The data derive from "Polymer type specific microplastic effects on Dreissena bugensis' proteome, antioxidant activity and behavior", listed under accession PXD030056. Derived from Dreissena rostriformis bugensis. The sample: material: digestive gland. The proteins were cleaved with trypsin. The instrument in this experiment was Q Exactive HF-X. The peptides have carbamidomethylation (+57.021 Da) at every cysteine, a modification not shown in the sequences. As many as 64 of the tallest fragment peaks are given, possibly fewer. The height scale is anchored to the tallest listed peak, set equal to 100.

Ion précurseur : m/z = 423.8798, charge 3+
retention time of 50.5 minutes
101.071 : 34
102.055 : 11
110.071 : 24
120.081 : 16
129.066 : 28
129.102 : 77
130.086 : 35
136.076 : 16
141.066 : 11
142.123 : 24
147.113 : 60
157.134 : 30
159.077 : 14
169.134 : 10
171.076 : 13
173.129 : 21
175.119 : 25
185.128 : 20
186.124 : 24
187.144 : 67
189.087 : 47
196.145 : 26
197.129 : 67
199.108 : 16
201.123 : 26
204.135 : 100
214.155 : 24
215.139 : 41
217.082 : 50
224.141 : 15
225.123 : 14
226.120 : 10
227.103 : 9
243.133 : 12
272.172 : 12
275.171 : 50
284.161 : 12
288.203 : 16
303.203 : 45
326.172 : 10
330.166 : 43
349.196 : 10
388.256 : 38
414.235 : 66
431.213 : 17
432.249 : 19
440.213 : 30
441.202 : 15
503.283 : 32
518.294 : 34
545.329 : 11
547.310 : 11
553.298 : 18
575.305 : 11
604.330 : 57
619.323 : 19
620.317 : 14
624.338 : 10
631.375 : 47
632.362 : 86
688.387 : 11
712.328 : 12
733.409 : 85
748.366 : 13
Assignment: GAAIAEHMDINK
Estimated probability: 45%
Observed mass: 1268.618 Da
Fragment ions:
ion	m/z
y1	147.11
y5	620.32
b2	129.07
y1-H2O	129.10
y1-NH3	130.09
a2	101.07
imm E	102.06
imm H	110.07